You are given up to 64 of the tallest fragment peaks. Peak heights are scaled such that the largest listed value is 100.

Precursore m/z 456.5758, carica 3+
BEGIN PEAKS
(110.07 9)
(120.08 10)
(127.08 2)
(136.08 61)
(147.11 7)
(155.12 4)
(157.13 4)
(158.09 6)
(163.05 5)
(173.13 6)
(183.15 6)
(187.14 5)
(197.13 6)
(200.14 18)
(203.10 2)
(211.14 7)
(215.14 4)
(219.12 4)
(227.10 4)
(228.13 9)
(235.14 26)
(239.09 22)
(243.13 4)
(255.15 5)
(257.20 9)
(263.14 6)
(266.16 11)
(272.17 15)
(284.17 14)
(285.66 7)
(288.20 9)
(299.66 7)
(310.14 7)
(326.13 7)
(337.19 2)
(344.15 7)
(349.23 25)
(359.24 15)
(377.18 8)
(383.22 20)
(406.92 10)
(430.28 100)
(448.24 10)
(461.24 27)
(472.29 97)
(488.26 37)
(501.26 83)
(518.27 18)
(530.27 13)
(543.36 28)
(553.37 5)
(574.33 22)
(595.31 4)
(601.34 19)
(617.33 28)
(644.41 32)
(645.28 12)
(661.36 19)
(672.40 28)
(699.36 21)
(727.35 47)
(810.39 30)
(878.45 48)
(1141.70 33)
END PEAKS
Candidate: YVNINYLGFHK, 99%
Chemical formula: C66H94N16O16; Cleavages seen: 7 of 10; Protein: SPX domain-containing protein (CHLRE_09g402775v5, A0A2K3DF66); Order taken from the database: Y1-V2, N5-Y6, G8-F9
What each peak is:
BEGIN PEAKS
(110.07 9) "immonium H"
(120.08 10) "immonium F"
(127.08 2) "unassigned"
(136.08 61) "immonium Y"
(147.11 7) "y1"
(155.12 4) "unassigned"
(157.13 4) "unassigned"
(158.09 6) "unassigned"
(163.05 5) "unassigned"
(173.13 6) "unassigned"
(183.15 6) "unassigned"
(187.14 5) "unassigned"
(197.13 6) "unassigned"
(200.14 18) "unassigned"
(203.10 2) "unassigned"
(211.14 7) "unassigned"
(215.14 4) "unassigned"
(219.12 4) "unassigned"
(227.10 4) "unassigned"
(228.13 9) "unassigned"
(235.14 26) "a2"
(239.09 22) "unassigned"
(243.13 4) "unassigned"
(255.15 5) "unassigned"
(257.20 9) "unassigned"
(263.14 6) "b2"
(266.16 11) "y2-H2O"
(272.17 15) "unassigned"
(284.17 14) "y2"
(285.66 7) "unassigned"
(288.20 9) "unassigned"
(299.66 7) "unassigned"
(310.14 7) "unassigned"
(326.13 7) "unassigned"
(337.19 2) "unassigned"
(344.15 7) "unassigned"
(349.23 25) "unassigned"
(359.24 15) "unassigned"
(377.18 8) "b3"
(383.22 20) "unassigned"
(406.92 10) "unassigned"
(430.28 100) "unassigned"
(448.24 10) "unassigned"
(461.24 27) "unassigned"
(472.29 97) "unassigned"
(488.26 37) "y4"
(501.26 83) "unassigned"
(518.27 18) "unassigned"
(530.27 13) "unassigned"
(543.36 28) "unassigned"
(553.37 5) "unassigned"
(574.33 22) "unassigned"
(595.31 4) "unassigned"
(601.34 19) "y5"
(617.33 28) "unassigned"
(644.41 32) "unassigned"
(645.28 12) "unassigned"
(661.36 19) "unassigned"
(672.40 28) "unassigned"
(699.36 21) "unassigned"
(727.35 47) "unassigned"
(810.39 30) "unassigned"
(878.45 48) "y7"
(1141.70 33) "unassigned"
END PEAKS

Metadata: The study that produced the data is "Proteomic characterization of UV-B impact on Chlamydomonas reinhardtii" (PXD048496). Origin (species): Chlamydomonas reinhardtii. Sample details: material: cells, membrane-enriched pellet; treatment: UV-B; time: 16 h; medium: High Salt Medium. Peptides were produced with trypsin as the protease. Instrument used: Q Exactive HF.